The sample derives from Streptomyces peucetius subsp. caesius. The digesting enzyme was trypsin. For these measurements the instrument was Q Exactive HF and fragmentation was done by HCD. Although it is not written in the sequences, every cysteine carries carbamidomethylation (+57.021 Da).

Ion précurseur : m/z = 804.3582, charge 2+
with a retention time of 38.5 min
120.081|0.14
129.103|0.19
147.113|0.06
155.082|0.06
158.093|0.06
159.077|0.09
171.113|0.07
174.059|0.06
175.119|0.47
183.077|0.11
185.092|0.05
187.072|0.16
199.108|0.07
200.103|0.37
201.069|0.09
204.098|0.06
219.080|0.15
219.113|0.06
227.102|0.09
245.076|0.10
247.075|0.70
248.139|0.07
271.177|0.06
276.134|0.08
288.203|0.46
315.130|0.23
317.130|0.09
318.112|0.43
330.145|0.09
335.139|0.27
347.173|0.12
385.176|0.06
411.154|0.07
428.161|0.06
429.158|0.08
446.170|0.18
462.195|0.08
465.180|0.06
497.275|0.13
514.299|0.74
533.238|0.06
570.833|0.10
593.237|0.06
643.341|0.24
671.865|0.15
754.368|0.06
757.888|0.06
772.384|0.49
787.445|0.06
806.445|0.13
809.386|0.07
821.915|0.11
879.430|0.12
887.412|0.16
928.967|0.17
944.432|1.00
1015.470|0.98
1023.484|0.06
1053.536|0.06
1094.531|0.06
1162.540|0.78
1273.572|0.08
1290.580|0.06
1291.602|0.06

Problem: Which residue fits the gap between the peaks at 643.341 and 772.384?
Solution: The spacing of 129.043 matches glutamate (E), whose residue mass is 129.043.

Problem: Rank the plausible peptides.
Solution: MDAQFAGDEEPELR, confident, 99%

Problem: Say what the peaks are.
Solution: y8 at 944.43, y9 at 1015.47, y10 at 1162.54, y4 at 514.30, b2 at 247.08, y6 at 772.38, y1 at 175.12, y2 at 288.20, b3 at 318.11, internal-AQ at 200.10, y5 at 643.34, internal-DAQ at 315.13, b4 at 446.17, y7 at 887.41, internal-DA at 187.07, a2 at 219.08, immonium F at 120.08, y4-17 at 497.28, internal-AQF at 347.17, internal-DE at 245.08, internal-EP at 227.10, internal-DA-28 at 159.08, y11-17 at 1273.57, internal-QF at 276.13, internal-QF-28 at 248.14, internal-EP-28 at 199.11, b4-18 at 428.16, y1-17 at 158.09, y2-17 at 271.18, b5 at 593.24, y6-18 at 754.37, internal-FA at 219.11

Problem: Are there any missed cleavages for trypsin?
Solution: Zero.